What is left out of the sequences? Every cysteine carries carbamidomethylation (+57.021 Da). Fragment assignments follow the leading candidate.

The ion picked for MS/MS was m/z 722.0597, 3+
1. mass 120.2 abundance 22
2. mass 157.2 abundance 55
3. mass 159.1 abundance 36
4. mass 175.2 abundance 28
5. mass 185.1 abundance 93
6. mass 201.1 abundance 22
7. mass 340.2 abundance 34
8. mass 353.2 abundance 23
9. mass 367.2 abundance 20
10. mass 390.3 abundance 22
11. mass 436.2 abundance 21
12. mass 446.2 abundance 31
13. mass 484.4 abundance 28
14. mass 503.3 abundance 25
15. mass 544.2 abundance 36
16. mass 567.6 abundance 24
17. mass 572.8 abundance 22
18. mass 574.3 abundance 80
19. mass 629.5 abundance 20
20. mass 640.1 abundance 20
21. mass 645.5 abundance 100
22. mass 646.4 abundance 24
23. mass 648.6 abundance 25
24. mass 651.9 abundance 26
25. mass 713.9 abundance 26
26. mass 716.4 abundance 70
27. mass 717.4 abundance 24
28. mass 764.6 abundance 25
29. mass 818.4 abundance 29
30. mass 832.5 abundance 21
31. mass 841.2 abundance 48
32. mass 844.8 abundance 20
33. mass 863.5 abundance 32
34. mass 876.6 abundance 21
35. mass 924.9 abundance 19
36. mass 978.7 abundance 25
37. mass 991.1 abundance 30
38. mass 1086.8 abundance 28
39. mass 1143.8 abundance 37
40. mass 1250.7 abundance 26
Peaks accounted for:
645.5,y6
185.1,b2
574.3,y5
716.4,y7
157.2,a2 or y1-H2O
841.2,y16++
863.5,y8
175.2,y1
484.4,b5
978.7,y9
503.3,y4
717.4,y7 isotope
646.4,y6 isotope
120.2,F immonium
390.3,y3
367.2,b4-H2O
Peptide call: ALLSVSDKTGLTDFAAALSQR (0.99)
Modifications: none; Molecular formula: C94H158N26O32; Theoretical neutral mass: 2163.1535 Da; Precursor mass error: +1.7 ppm; Explained intensity: 53%; Protein's organism: Methylorubrum extorquens; Measured neutral mass: 2163.157 Da; Order not shown by the fragments: A1-L2, L3-V5, S6-T12, S19-Q20

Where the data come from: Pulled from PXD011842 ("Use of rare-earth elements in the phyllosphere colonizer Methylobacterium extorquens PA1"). Species sampled: Methylorubrum extorquens PA1. The sample: strain: PA1; material: bacterial cells. Proteolytic enzyme: trypsin. Fragmentation by HCD; spectra measured on Orbitrap Fusion. Fragment m/z values are accurate only to about 0.5.